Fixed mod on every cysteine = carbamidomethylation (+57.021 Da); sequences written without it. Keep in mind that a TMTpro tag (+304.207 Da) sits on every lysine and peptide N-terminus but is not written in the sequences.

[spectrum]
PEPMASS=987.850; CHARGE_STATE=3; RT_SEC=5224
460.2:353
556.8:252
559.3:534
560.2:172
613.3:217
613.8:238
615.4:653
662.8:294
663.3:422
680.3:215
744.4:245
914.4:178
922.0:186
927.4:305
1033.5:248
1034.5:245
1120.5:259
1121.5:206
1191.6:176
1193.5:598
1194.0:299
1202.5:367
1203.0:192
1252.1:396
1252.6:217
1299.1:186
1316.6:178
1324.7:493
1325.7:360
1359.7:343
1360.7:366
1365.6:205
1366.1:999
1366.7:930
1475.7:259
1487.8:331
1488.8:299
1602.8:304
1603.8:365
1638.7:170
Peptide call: NPVPLTEGLVYDPAASGGCTVVEVGR
Est. probability: 0.90
Protein match: Secreted protein (KY5_1819c, A0A291Q5S1); Precursor neutral mass: 2960.528 Da; Order not fixed by the main ion series: N1-V3, P4-G8, L9-V10, P13-A14, G17-V21, G25-R26
Annotated peaks:
460.2 → y4
556.8 → b8(2+)
559.3 → y5
560.2 → y5 iso1
615.4 → b3
680.3 → y14(2+)
744.4 → b11(2+)
922.0 → b15(2+)
1033.5 → y10
1120.5 → y11
1121.5 → y11 iso1
1191.6 → y12
1202.5 → b21(2+)
1252.1 → b22(2+)
1316.6 → b23(2+)
1324.7 → b10
1325.7 → b10 iso1
1359.7 → y14
1360.7 → y14 iso1
1366.1 → b24(2+)
1487.8 → b11
1488.8 → b11 iso1
1602.8 → b12
1603.8 → b12 iso1

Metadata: The material is from Streptomyces formicae. The sample: material: whole-cell biomass; medium: SFM agar; time: 5 days growth. Enzyme used for proteolysis: trypsin. MS2 spectra: CID, acquired on Orbitrap Eclipse. Expect fragment mass errors of up to 0.5 m/z.